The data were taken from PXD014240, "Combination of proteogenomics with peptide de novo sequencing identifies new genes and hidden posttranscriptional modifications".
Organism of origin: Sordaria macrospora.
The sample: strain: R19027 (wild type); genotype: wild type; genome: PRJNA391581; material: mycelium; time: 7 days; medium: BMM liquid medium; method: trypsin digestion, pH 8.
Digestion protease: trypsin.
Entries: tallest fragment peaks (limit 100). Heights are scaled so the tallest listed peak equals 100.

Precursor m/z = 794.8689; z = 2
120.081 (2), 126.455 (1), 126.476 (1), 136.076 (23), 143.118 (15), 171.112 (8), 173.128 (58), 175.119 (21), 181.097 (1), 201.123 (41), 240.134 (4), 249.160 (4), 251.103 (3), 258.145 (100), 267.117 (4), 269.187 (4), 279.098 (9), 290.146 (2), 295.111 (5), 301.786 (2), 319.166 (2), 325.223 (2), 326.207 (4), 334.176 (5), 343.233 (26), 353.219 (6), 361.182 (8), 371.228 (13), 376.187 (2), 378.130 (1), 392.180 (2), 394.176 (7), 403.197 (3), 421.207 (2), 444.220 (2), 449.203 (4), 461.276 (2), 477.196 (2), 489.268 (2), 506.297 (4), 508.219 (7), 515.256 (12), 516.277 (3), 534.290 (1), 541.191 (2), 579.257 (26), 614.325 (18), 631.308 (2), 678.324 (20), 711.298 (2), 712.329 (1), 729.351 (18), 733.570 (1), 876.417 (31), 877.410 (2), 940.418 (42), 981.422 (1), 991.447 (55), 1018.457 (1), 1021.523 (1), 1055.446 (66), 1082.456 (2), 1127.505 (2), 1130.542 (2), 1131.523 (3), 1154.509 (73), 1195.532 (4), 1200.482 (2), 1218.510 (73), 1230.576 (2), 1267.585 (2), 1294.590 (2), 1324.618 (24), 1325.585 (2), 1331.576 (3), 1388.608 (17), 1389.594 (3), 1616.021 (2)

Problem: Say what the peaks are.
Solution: {"120.081": "immonium F", "136.076": "immonium Y", "143.118": "int LG-CO", "171.112": "int LG", "173.128": "a2", "175.119": "y1", "201.123": "b2", "240.134": "b3-H2O", "251.103": "int YD-CO", "258.145": "b3", "279.098": "int YD", "290.146": "y2", "334.176": "int GLY", "343.233": "a4", "353.219": "b4-H2O", "361.182": "y3", "371.228": "b4", "378.130": "int DFD", "392.180": "int LYD", "444.220": "y4-CH4SO", "449.203": "int GLYD", "477.196": "int DFDV", "506.297": "a5", "508.219": "y4", "515.256": "y5-CH4SO", "516.277": "b5-H2O", "534.290": "b5", "541.191": "int YDFD", "579.257": "y5", "614.325": "y6-CH4SO", "631.308": "b6-H2O", "678.324": "y6", "729.351": "y7-CH4SO", "876.417": "y8-CH4SO", "940.418": "y8", "991.447": "y9-CH4SO", "1055.446": "y9", "1154.509": "y10-CH4SO", "1218.510": "y10", "1324.618": "y12-CH4SO", "1388.608": "y12"}

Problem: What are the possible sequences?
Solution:
#1 SLGLYDFDVAM[Oxidation]ADR: 99%

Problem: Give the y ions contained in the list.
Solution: y1, y2, y3, y4, y5, y6, y8, y9, y10 and y12.

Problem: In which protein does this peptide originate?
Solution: Uncharacterized protein (SMACR_07351, A0A8S8ZNR5), residues 423 to 436.

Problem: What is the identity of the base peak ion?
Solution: The m/z 258.145 peak is b3, meaning the first 3 residues (SLG), charge 1+.